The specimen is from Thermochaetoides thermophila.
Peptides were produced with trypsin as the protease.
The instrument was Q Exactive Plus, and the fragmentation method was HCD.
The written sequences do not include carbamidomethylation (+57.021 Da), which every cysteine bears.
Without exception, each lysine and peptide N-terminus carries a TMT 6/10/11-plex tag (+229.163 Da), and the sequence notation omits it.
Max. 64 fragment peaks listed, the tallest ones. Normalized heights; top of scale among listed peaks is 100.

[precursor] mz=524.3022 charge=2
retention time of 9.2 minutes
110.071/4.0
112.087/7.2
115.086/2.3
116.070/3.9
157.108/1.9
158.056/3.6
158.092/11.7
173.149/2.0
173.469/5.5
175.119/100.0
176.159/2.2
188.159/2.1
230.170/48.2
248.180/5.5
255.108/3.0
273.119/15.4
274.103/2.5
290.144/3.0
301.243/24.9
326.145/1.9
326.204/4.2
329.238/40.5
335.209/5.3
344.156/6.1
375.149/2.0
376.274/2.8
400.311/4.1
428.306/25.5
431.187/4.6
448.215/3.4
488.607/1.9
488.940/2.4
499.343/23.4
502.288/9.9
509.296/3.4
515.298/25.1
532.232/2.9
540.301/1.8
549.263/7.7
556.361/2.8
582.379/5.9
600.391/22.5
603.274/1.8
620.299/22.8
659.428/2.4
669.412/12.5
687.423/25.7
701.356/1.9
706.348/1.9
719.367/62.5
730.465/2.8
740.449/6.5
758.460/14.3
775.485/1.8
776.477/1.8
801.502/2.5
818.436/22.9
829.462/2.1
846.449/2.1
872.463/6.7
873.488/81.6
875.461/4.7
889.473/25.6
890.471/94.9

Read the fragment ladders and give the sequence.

The uncharged mass of the precursor at m/z 524.3022 (2+) is 1046.590 Da.

y ladder from the C-terminus, baseline water + proton = 19.018:
y1 175.119: +156.101 = R
y2 290.144: +115.025 = D
y4 448.215: +158.071 = a gap (could be A + S, or G + T, in either order)
y5 549.263: +101.048 = T
y6 620.299: +71.036 = A
y7 719.367: +99.068 = V
The gap from the last y ion to the whole peptide (MH+) is 328.23, which corresponds to V with the terminal +229.16

b series, read from the N-terminus, beginning at a proton (1.007):
b1 329.238: +328.231 = V with the terminal +229.16
b2 428.306: +99.068 = V
b3 499.343: +71.037 = A
b4 600.391: +101.048 = T
b5 687.423: +87.032 = S
b6 758.460: +71.037 = A
b7 873.488: +115.028 = D
Difference between MH+ less water and the last b ion: 156.10 = R

The matched peptide is VVATSADR, calculated mass 1046.592 Da.

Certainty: near certain, 99%
Fragment ions: immonium R-NH3 at 112.09 | y1-H2O at 157.11 | y1-NH3 at 158.09 | y1 at 175.12 | cleaved tag at 230.17 | y2-NH3 at 273.12 | SAD internal at 274.10 | y2 at 290.14 | a1 at 301.24 | b1 at 329.24 | y3-NH3 at 344.16 | TSAD internal at 375.15 | a2 at 400.31 | b2 at 428.31 | y4-NH3 at 431.19 | y4 at 448.22 | b3 at 499.34 | precursor-H2O++ at 515.30 | y5-NH3 at 532.23 | y5 at 549.26 | b4-H2O at 582.38 | b4 at 600.39 | y6-NH3 at 603.27 | y6 at 620.30 | a5 at 659.43 | b5-H2O at 669.41 | b5 at 687.42 | y7-H2O at 701.36 | y7 at 719.37 | a6 at 730.47 | b6-H2O at 740.45 | b6 at 758.46 | b7 at 873.49